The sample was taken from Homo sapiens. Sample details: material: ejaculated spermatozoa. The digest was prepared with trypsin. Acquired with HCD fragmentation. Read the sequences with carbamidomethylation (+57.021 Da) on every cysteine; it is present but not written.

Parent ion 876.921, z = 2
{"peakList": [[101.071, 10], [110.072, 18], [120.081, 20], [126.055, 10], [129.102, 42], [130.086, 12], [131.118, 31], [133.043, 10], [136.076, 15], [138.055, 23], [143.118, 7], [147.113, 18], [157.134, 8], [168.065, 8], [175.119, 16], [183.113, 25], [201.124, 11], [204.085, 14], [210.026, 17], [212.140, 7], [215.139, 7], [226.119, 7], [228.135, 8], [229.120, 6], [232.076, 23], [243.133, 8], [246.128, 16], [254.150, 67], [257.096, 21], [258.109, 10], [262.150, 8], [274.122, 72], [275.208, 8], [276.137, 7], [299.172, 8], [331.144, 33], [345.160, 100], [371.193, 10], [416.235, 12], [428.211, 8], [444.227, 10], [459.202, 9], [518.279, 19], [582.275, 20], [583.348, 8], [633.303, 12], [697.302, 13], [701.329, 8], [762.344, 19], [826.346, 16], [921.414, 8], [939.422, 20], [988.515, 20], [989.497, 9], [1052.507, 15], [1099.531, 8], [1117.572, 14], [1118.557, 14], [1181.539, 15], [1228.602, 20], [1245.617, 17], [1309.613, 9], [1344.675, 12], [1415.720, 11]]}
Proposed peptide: ICAVQEIIEDCM[+15.9949]KK
Confidence: 0.99
Mods: oxidation on M12
Elemental formula: C72H125N19O25S3
Intensity explained: 55%
Protein: BAG family molecular chaperone regulator 5 (BAG5, Q9UL15)
Residues: 156-169
Fragment matches: imm. Q at 101.071 | y1-H2O at 129.102 | y1-NH3 at 130.086 | imm. C(cam) at 133.043 | y1 at 147.113 | a2 at 246.128 | b2 at 274.122 | y2 at 275.208 | internal-AVQ at 299.172 | internal-CAV at 331.144 | b3 at 345.160 | internal-QEI at 371.193 | a4 at 416.235 | internal-AVQE at 428.211 | b4 at 444.227 | internal-CAVQ at 459.202 | y4-CH4SO at 518.279 | y4 at 582.275 | y5-CH4SO at 633.303 | y5 at 697.302 | b6 at 701.329 | y6-CH4SO at 762.344 | y6 at 826.346 | y7-H2O at 921.414 | y7 at 939.422 | y8-CH4SO at 988.515 | y8 at 1052.507 | y10-CH4SO at 1245.617 | y10 at 1309.613 | y11-CH4SO at 1344.675 | y12-CH4SO at 1415.720